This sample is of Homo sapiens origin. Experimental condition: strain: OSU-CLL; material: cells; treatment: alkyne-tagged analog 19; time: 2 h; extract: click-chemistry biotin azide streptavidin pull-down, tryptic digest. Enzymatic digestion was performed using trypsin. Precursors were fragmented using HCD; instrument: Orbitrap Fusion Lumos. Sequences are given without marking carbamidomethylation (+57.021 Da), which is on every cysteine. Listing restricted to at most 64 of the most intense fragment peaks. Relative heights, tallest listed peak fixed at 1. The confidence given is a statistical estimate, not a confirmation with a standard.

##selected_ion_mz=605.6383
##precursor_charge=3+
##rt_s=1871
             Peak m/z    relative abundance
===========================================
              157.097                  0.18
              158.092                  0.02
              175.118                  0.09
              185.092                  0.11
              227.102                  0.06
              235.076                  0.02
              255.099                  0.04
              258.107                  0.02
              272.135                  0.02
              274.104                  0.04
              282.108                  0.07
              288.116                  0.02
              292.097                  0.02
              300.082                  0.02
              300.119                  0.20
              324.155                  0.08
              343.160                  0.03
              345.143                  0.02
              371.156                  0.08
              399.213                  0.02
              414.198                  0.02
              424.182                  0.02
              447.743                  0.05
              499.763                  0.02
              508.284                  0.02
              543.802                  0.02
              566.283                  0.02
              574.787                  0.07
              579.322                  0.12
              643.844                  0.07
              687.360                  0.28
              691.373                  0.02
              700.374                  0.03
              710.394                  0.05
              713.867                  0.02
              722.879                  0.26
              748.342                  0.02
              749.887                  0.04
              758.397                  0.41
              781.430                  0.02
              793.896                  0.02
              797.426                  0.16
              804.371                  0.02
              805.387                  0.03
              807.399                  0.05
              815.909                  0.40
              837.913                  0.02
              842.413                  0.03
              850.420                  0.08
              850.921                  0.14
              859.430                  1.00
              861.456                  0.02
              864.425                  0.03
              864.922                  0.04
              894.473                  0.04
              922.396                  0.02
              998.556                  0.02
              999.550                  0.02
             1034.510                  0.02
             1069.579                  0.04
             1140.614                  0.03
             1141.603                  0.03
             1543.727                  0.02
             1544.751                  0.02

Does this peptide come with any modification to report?
Nope.

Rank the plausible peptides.
PSDAASEAARPATSTLNR
Match confidence: confident
Lower-ranked matches: none

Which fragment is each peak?
157.097 = a2; 158.092 = y1-NH3; 175.118 = y1; 185.092 = b2; 258.107 = int. DAA; 272.135 = y2-NH3; 274.104 = int. SDA; 282.108 = b3-H2O; 288.116 = int. ASE; 300.119 = b3; 343.160 = a4; 371.156 = b4; 424.182 = b5-H2O; 508.284 = y9^2; 543.802 = y10^2; 579.322 = y11^2; 643.844 = y12^2; 687.360 = y13^2; 691.373 = y6; 713.867 = y14-H2O^2; 722.879 = y14^2; 749.887 = y15-NH3^2; 758.397 = y15^2; 807.399 = y16-NH3^2; 815.909 = y16^2; 850.420 = y17-H2O^2; 850.921 = y17-NH3^2; 859.430 = y17^2; 1069.579 = y10-NH3; 1140.614 = y11-NH3

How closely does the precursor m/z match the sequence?
m/z calculated: 605.6379. Resulting error: +0.7 ppm.

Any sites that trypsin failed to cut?
No site was missed.